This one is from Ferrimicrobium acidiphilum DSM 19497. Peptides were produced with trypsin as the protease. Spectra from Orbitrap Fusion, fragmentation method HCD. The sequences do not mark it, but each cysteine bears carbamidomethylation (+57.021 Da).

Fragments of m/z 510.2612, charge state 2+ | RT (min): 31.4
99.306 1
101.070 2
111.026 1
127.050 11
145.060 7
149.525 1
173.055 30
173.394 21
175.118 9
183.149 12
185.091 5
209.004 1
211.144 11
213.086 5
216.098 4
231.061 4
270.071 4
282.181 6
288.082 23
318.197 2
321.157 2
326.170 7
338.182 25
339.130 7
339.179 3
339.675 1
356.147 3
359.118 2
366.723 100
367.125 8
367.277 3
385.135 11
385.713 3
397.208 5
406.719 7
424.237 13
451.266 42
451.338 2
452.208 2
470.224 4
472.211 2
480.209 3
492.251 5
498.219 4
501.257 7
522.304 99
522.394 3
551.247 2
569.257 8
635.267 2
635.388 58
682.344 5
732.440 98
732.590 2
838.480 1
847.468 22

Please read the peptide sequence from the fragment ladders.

Precursor m/z 510.2612 at 2+ works out to 1018.508 Da neutral mass.

Take water plus a proton (19.018) as the start and read the y series from the C-terminus:
y1 175.118: +156.100 = R
y2 338.182: +163.064 = Y
y3 451.266: +113.084 = L/I
y4 522.304: +71.038 = A
y5 635.388: +113.084 = L/I
y6 732.440: +97.052 = P
y7 847.468: +115.028 = D
Mass difference, last y ion to MH+: 172.05 = a gap that may be D + G (this step gives no order)

b ladder (N-terminus first), start = proton (1.007):
b2 173.055: +172.048 = a gap that may be D + G (this step gives no order)
b3 288.082: +115.027 = D
b4 385.135: +97.053 = P
b5 498.219: +113.084 = L/I
b6 569.257: +71.038 = A
b7 682.344: +113.087 = L/I
Mass difference, last b ion to MH+ minus H2O: 319.16 = a gap that may be R + Y (this step gives no order)

Together the steps give [gap 172.048]DPLALYR, with each open stretch written as its mass. Leu and Ile weigh the same, so both are written L.

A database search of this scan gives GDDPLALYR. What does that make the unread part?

Gap 172.048 -> GD (172.048)
Calculated mass 1018.508 Da; observed 1018.508 Da.

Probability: 99%
Matched peaks: 145.060 = a2+, 173.055 = b2+, 175.118 = y1+, 183.149 = PL-CO internal, 185.091 = DP-CO internal, 211.144 = PL internal, 213.086 = DP internal, 231.061 = DD internal, 270.071 = b3-H2O+, 282.181 = PLA internal, 288.082 = b3+, 318.197 = y5++, 321.157 = y2-NH3+, 326.170 = DPL internal, 338.182 = y2+, 366.723 = y6++, 367.125 = b4-H2O+, 385.135 = b4+, 397.208 = DPLA internal, 424.237 = y7++, 451.266 = y3+, 470.224 = a5+, 480.209 = b5-H2O+, 498.219 = b5+, 501.257 = precursor-H2O++, 522.304 = y4+, 551.247 = b6-H2O+, 569.257 = b6+, 635.388 = y5+, 682.344 = b7+, 732.440 = y6+, 847.468 = y7+